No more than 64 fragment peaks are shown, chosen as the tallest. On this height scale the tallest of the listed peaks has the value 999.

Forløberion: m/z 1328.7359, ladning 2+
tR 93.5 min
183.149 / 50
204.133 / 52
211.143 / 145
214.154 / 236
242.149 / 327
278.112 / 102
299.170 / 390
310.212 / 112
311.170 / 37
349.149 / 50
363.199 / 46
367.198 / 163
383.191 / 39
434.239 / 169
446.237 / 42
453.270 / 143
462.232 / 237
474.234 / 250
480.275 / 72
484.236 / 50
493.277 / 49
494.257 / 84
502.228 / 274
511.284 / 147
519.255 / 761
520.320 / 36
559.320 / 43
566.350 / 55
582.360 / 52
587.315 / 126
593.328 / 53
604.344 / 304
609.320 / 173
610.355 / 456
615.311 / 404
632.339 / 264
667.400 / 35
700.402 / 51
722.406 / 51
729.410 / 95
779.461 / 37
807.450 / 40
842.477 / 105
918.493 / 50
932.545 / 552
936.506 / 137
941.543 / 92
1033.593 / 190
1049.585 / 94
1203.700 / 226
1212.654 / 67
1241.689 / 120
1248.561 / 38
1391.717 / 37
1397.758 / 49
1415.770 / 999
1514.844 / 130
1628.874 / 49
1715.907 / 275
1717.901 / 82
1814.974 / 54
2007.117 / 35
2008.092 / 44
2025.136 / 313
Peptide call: [Carbamidomethyl]-LAGYGLPLVSNVPDGLTPLLEIYGK, 75% or other, 25%
Peak assignments: {"1415.770": "y13", "519.255": "b5", "932.545": "y8", "610.355": "internal PLVSNV", "299.170": "b3", "242.149": "b2", "2025.136": "y19", "604.344": "a6", "1715.907": "y16", "632.339": "b6", "462.232": "b4", "214.154": "a2", "1203.700": "y11", "1033.593": "y9", "609.320": "y5", "434.239": "a4", "367.198": "y3", "511.284": "internal PLVSN", "211.143": "internal LP", "453.270": "internal PLLE", "1514.844": "y14", "1241.689": "b12", "310.212": "internal PLV", "842.477": "b8", "278.112": "internal GYG", "941.543": "b9", "480.275": "y4", "566.350": "internal PLLEI", "1814.974": "y17", "204.133": "y2", "722.406": "y6", "183.149": "internal LP-CO", "484.236": "internal PDGLT", "349.149": "internal AGYG", "1628.874": "y15", "1397.758": "y13-H2O", "2008.092": "y19-NH3", "383.191": "internal PDGL", "311.170": "internal NVP", "2007.117": "y19-H2O"}

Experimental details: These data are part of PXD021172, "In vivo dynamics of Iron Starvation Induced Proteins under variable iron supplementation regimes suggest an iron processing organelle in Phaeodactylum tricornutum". Species: Phaeodactylum tricornutum. Experimental condition: material: cells. Peptides were produced with trypsin as the protease. Spectrometer: Q Exactive Plus.